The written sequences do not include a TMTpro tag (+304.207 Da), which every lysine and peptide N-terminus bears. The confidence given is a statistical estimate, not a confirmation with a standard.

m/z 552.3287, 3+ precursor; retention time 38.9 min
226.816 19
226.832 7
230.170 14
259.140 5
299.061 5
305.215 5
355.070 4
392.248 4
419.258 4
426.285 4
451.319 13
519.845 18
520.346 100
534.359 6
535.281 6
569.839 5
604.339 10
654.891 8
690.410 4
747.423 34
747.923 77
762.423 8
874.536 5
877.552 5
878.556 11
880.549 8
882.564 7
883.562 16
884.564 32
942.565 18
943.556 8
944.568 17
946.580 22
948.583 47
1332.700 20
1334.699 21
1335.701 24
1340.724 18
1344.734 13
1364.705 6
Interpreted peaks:
- 604.339: y6
- 419.258: b1
- 426.285: b2^2
- 569.839: b5^2
- 654.891: b7^2
- 690.410: b8^2
- 259.140: y2-NH3
- 305.215: tag ion
Peptide: NKAESLGATR
How sure: very likely
Other contenders: n/a
Theoretical neutral mass: 1653.9659 Da | Bonds covered: 6 of 9 | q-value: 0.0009 | Protein's organism: Bdellovibrio bacteriovorus | Precursor neutral mass: 1653.964 Da

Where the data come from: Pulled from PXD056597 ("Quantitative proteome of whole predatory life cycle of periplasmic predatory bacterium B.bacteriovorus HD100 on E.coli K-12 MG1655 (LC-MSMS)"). The origin of the sample is Bdellovibrio bacteriovorus HD100. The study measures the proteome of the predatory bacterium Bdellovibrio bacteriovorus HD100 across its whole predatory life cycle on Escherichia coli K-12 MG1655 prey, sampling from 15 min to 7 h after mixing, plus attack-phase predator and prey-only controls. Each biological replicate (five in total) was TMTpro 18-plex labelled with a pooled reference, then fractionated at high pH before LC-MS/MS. Protease for the digest: trypsin. Acquisition was done on Orbitrap Fusion Lumos.